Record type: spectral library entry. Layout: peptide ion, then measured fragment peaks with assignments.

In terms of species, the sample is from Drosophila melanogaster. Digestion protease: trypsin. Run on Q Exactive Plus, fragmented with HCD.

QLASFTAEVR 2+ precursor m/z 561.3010
84.05 ... 6 = imm(E-H2O)
86.10 ... 12 = imm(L/I)
97.17 ... 21
97.83 ... 5
101.07 ... 6 = a_1
110.07 ... 15
120.08 ... 17 = imm(F)
129.10 ... 5
131.08 ... 8 = internal AS-CO
158.09 ... 5 = y_1-NH3
159.08 ... 5 = internal AS
175.12 ... 15 = y_1
196.14 ... 25
197.13 ... 30
207.11 ... 8 = internal SF-CO
214.16 ... 43 = a_2
223.96 ... 6
223.97 ... 5
224.14 ... 24 = b_2-H2O
225.12 ... 8 = b_2-NH3
234.12 ... 5
235.11 ... 4 = internal SF
242.15 ... 19 = b_2
268.17 ... 4
274.19 ... 26 = y_2
295.18 ... 9 = b_3-H2O
296.16 ... 16 = b_3-NH3
313.19 ... 9 = b_3
340.69 ... 5
346.67 ... 4
352.69 ... 4 = y_6-H2O^2+
354.69 ... 4
355.20 ... 5
364.20 ... 3
365.18 ... 14
382.21 ... 5 = b_4-H2O
383.19 ... 6 = b_4-NH3
393.19 ... 12
396.21 ... 43 = y_7-H2O^2+
403.23 ... 7 = y_3
428.21 ... 8
464.23 ... 17
474.27 ... 17 = y_4
484.25 ... 4
512.25 ... 4
533.26 ... 4
539.27 ... 5
543.29 ... 4
552.30 ... 100 = p-H2O^2+
575.32 ... 45 = y_5
609.30 ... 3
611.30 ... 14
708.37 ... 7
722.38 ... 30 = y_6
725.34 ... 22
736.31 ... 4
791.40 ... 4 = y_7-H2O
809.42 ... 48 = y_7
824.41 ... 15
830.40 ... 9 = b_8-H2O
855.40 ... 4
862.44 ... 5 = y_8-H2O
880.45 ... 79 = y_8
993.54 ... 8 = y_9
Posterior probability: 99%

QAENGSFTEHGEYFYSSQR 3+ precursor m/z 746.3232
155.08 ... 21
157.10 ... 5
172.11 ... 10 = a_2
175.12 ... 13 = y_1
182.09 ... 9 = b_2-H2O
183.08 ... 10 = b_2-NH3
200.10 ... 9 = b_2
226.08 ... 8
249.09 ... 14
290.15 ... 7
311.14 ... 5 = b_3-H2O
312.12 ... 8 = b_3-NH3
316.17 ... 4
329.15 ... 8 = b_3
362.17 ... 9
390.21 ... 6 = y_3
415.13 ... 5
477.24 ... 20 = y_4
483.18 ... 8 = b_5-NH3
495.26 ... 4
532.28 ... 5
542.23 ... 8 = b_10-H2O^2+
570.74 ... 5 = b_11-H2O^2+
622.29 ... 6
635.26 ... 12 = b_12-H2O^2+
637.28 ... 21 = y_10^2+
640.30 ... 30 = y_5
652.30 ... 5
705.33 ... 6
714.34 ... 6
714.39 ... 13
717.30 ... 7
723.31 ... 6
728.64 ... 5
734.32 ... 11 = b_7
736.38 ... 12
740.32 ... 100 = p-H2O^3+
752.33 ... 8 = y_12^2+
765.38 ... 5
787.37 ... 19 = y_6
825.86 ... 17 = y_13^2+
869.38 ... 18 = y_14^2+
888.88 ... 5 = y_15-H2O^2+
897.89 ... 27 = y_15^2+
912.42 ... 6
937.40 ... 5
946.39 ... 18 = b_9-H2O
950.43 ... 21 = y_7
954.91 ... 27 = y_16^2+
995.46 ... 6
1010.43 ... 8 = y_17-H2O^2+
1010.93 ... 10 = y_17-H2O^2+ iso1
1019.43 ... 25 = y_17^2+
1033.48 ... 6
1054.95 ... 15 = y_18^2+
1059.45 ... 4
1063.56 ... 14
1066.49 ... 9
1079.48 ... 7 = y_8
1104.51 ... 10
1130.49 ... 13
1136.50 ... 38 = y_9
1247.65 ... 13
1273.56 ... 11 = y_10
Posterior probability: 99%

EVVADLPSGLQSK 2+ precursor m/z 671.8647
97.17 ... 12
101.07 ... 14 = imm(Q)
102.06 ... 22 = a_1
110.07 ... 14
120.08 ... 27
129.10 ... 83 = y_1-H2O
130.09 ... 10 = y_1-NH3
136.08 ... 28
147.11 ... 26 = y_1
171.11 ... 7 = internal VA
175.12 ... 17
183.11 ... 11
197.13 ... 14
199.07 ... 6
199.18 ... 11
201.07 ... 16
201.12 ... 52 = a_2
211.11 ... 11 = b_2-H2O
213.09 ... 7
215.14 ... 14
216.10 ... 6 = internal QS
225.12 ... 11
227.18 ... 8
229.12 ... 52 = b_2
242.19 ... 6
243.13 ... 7
249.12 ... 6
251.10 ... 6
258.15 ... 6 = internal SGL
272.17 ... 18
276.17 ... 8
282.18 ... 7
286.14 ... 35 = internal VAD
310.18 ... 24 = y_6^2+
314.15 ... 9
328.19 ... 12 = b_3
354.17 ... 13
358.11 ... 6
371.23 ... 12
381.21 ... 6 = b_4-H2O
457.75 ... 13
496.24 ... 15 = b_5-H2O
528.27 ... 6
531.25 ... 8
608.27 ... 7
716.39 ... 100 = y_7
722.65 ... 9
741.35 ... 7
746.38 ... 16
771.67 ... 7
772.01 ... 11
772.34 ... 8
808.69 ... 6
809.02 ... 6
814.69 ... 13
815.02 ... 12
815.36 ... 7
816.46 ... 23
829.48 ... 23 = y_8
875.42 ... 18
944.50 ... 28 = y_9
987.51 ... 6
1015.54 ... 38 = y_10
1114.61 ... 23 = y_11
Posterior probability: 99%

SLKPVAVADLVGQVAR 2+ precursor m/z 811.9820
120.08 ... 13
129.10 ... 100
130.09 ... 7
136.08 ... 19
140.07 ... 4
147.11 ... 12
157.13 ... 7
169.13 ... 5
173.13 ... 13 = a_2
175.12 ... 16 = y_1
185.09 ... 5
187.14 ... 7
195.08 ... 5
197.13 ... 4
201.12 ... 7 = b_2
213.09 ... 5
218.15 ... 8
226.16 ... 4
227.10 ... 4
228.13 ... 4
244.17 ... 13
259.07 ... 5
268.17 ... 5 = internal PVA
300.16 ... 7 = internal ADL
303.18 ... 7
330.11 ... 9
356.15 ... 7
357.25 ... 5
367.23 ... 4 = internal PVAV
371.16 ... 4
375.13 ... 4
446.27 ... 4
448.20 ... 6
530.30 ... 6 = y_5
647.88 ... 6 = y_13^2+
655.82 ... 10
711.93 ... 18 = y_14^2+
730.35 ... 4
730.85 ... 5
742.46 ... 6 = y_7
783.39 ... 6
783.72 ... 5
804.72 ... 10
805.05 ... 12
805.38 ... 5
857.49 ... 5 = y_8
860.95 ... 4
868.92 ... 4
907.45 ... 4
911.43 ... 4
911.94 ... 5
912.44 ... 11
928.52 ... 14 = y_9
985.47 ... 6
985.97 ... 14
1027.59 ... 9 = y_10
1042.52 ... 5
1045.52 ... 6
1066.54 ... 4
1078.03 ... 9
1098.63 ... 11 = y_11
1137.62 ... 4
1164.66 ... 4
1294.75 ... 69 = y_13
Posterior probability: 99%

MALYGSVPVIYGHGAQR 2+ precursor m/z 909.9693
129.10 ... 3
136.08 ... 3 = imm(Y)
147.11 ... 2
175.09 ... 3 = a_2
175.12 ... 5 = y_1
203.08 ... 10 = b_2
212.10 ... 4
224.17 ... 2
226.12 ... 2
249.16 ... 2
260.11 ... 2
316.17 ... 18 = b_3
325.19 ... 2
334.18 ... 2 = internal LYG
370.22 ... 2
371.17 ... 6
389.18 ... 3
403.20 ... 2
405.21 ... 1 = internal ALYG
431.24 ... 4 = y_4
451.24 ... 4 = y_8^2+
479.23 ... 2 = b_4
484.26 ... 4
502.27 ... 2
508.26 ... 2 = a_5
536.25 ... 2 = b_5
541.28 ... 3
549.30 ... 8 = y_10^2+
559.29 ... 2
568.30 ... 3 = y_5
573.30 ... 2
591.26 ... 2
591.31 ... 2
605.28 ... 5 = b_6-H2O
623.29 ... 2 = b_6
625.32 ... 5 = y_6
670.86 ... 2 = y_13^2+
676.35 ... 2
677.40 ... 2
694.35 ... 3
704.34 ... 7 = b_7-H2O
722.35 ... 2 = b_7
752.39 ... 3 = y_14^2+
788.38 ... 10 = y_7
808.93 ... 2 = y_15^2+
854.47 ... 2
860.42 ... 2
880.50 ... 4
885.96 ... 2
886.46 ... 8
899.94 ... 3
901.47 ... 9 = y_8
1080.57 ... 2 = y_10-NH3
1097.59 ... 100 = y_10
1143.95 ... 2
1175.58 ... 2
1196.65 ... 7 = y_11
1277.61 ... 2
1283.69 ... 6 = y_12
1340.71 ... 15 = y_13
1345.69 ... 2
1378.67 ... 2
1492.71 ... 2
1503.77 ... 6 = y_14
Posterior probability: 99%